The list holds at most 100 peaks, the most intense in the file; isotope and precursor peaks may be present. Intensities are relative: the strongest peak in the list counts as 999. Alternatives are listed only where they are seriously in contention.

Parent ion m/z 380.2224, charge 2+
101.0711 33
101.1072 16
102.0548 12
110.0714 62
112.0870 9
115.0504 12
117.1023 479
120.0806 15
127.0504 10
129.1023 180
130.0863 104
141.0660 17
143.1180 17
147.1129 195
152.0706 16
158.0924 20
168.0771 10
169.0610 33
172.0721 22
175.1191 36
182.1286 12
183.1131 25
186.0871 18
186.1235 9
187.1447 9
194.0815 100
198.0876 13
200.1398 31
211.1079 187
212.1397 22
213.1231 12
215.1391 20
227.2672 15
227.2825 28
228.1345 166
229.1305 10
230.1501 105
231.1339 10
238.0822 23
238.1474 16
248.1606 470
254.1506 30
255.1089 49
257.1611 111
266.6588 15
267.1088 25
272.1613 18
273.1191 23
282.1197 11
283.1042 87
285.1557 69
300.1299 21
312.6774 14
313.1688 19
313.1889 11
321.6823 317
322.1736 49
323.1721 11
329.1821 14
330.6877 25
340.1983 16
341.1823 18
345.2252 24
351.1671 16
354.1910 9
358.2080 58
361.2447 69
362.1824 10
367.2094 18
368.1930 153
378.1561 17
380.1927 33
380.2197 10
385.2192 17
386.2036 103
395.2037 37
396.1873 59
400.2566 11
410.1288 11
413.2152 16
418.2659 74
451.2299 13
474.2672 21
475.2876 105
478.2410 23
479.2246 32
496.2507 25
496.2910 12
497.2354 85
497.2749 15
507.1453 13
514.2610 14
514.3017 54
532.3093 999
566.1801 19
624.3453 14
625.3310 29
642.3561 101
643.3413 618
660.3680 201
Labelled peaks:
147.1129	y1 +K
248.1606	y2 +T
361.2447	y3 +L
418.2659	y4 +G
475.2876	y5 +G
238.1474	y5(2+)
532.3093	y6 +G
266.6588	y6(2+)
660.3680	y7 +Q
330.6877	y7(2+)
228.1345	b2 +VQ
285.1557	b3 +G
129.1023	y1-H2O
130.0863	y1-NH3
230.1501	y2-H2O
231.1339	y2-NH3
400.2566	y4-H2O
514.3017	y6-H2O
642.3561	y7-H2O
643.3413	y7-NH3
321.6823	y7-H2O(2+)
322.1736	y7-NH3(2+)
211.1079	b2-NH3
200.1398	a2
257.1611	a3
380.2197	precursor(2+)
115.0504	GG internal
158.0924	QG-CO internal
172.0721	GGG internal
186.0871	QG internal
187.1447	LT-CO internal
215.1391	LT internal
254.1506	GLT-H2O internal
272.1613	GLT internal
300.1299	QGGG internal
329.1821	GGLT internal
101.0711	imm. Q
101.1072	imm. K
Potential peptides:
1) VQGGGLTK	almost certain, 99%
PTMs: none
Formula: C32H58N10O11
Matched intensity: 68%
Bonds covered: 7 of 7
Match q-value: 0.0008
Neutral mass: 758.430 Da
Cleavage: one end was not made by the enzyme

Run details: Enzymatic digestion was performed using trypsin. The data were collected using HCD fragmentation.